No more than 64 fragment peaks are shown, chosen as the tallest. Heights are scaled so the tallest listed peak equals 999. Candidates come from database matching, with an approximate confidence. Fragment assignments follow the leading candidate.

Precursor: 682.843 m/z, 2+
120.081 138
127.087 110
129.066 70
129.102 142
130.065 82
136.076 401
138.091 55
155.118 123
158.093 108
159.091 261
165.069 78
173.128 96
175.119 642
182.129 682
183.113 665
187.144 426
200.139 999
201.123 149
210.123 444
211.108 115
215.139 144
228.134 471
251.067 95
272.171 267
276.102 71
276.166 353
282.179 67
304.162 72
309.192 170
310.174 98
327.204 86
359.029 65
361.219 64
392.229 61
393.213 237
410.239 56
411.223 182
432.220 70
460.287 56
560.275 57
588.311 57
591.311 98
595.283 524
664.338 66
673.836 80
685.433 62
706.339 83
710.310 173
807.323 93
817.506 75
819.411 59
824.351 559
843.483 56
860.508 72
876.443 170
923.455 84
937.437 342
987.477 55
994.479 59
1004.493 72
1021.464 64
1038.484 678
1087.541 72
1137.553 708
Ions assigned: [(200.139, "a2"), (1137.553, "y9"), (1038.484, "y8"), (183.113, "int VT-H2O"), (175.119, "y1"), (824.351, "y6"), (595.283, "y4"), (228.134, "b2"), (210.123, "b2-H2O"), (187.144, "int TL-CO"), (136.076, "imm Y"), (937.437, "y7"), (411.223, "b4-NH3"), (710.310, "y5"), (309.192, "b3-H2O"), (201.123, "int VT"), (215.139, "int TL"), (211.108, "b2-NH3"), (158.093, "y1-NH3"), (310.174, "b3-NH3"), (173.128, "int VT-CO"), (807.323, "y6-NH3"), (327.204, "b3"), (673.836, "p-H2O 2+"), (304.162, "y2"), (432.220, "y3"), (1021.464, "y8-NH3"), (560.275, "y9-H2O 2+"), (410.239, "b4-H2O")]
Peptide: QVVTLNDYQER
Match probability: 99%
Alternatives: none in contention
Molecular formula: C58H93N17O21 | Monoisotopic mass: 1363.6732 Da | Share of listed intensity explained: 67% | Cleavages seen: 9 of 10 | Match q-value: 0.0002 | Source protein: UDP-glucose 6-dehydrogenase (PTSG_00388, F2TWC2) | Location: 301-311 | Precursor neutral mass: 1363.671 Da | Stretches of unproven order: Q1-V2

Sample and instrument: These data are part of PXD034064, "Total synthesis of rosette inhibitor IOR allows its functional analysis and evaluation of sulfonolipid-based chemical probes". Digestion was done with trypsin.